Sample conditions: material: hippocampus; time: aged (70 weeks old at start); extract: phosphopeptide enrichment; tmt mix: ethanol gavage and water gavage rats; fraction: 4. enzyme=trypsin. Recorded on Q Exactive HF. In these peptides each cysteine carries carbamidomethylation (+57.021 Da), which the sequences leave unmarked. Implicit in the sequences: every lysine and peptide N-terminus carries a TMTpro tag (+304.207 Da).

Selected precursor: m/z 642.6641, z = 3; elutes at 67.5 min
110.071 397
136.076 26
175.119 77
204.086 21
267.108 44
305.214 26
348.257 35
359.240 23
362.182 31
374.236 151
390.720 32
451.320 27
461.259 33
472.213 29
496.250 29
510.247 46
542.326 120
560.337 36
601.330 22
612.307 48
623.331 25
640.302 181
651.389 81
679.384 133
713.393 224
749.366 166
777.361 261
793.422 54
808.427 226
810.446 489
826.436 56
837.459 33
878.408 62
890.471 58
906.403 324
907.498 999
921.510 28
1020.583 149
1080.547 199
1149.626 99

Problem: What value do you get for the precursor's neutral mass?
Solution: A neutral mass of 1924.970 Da follows from (m/z − 1.00728) × 3.

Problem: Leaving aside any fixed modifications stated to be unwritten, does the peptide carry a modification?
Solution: Yes. Modification entry: phosphorylation on S1.

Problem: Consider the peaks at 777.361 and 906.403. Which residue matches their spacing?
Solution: Subtraction gives 129.042, which matches the residue mass of glutamate (E) (129.043).

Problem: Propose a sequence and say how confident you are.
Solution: S(ph)PAHELPPPQEALR
Reliability: 99%

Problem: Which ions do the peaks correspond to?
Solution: imm. H at 110.071; y1 at 175.119; internal HE at 267.108; tag ion at 305.214; y3 at 359.240; b6-98(2+) at 461.259; b1 at 472.213; b6(2+) at 510.247; b3-98 at 542.326; a3 at 612.307; b3 at 640.302; b4-98 at 679.384; y6 at 713.393; a4 at 749.366; b4 at 777.361; y7-17 at 793.422; b5-98 at 808.427; y7 at 810.446; a5 at 878.408; y8-17 at 890.471; b5 at 906.403; y8 at 907.498; b6-98 at 921.510; y9 at 1020.583; y10 at 1149.626

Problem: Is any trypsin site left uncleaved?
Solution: No.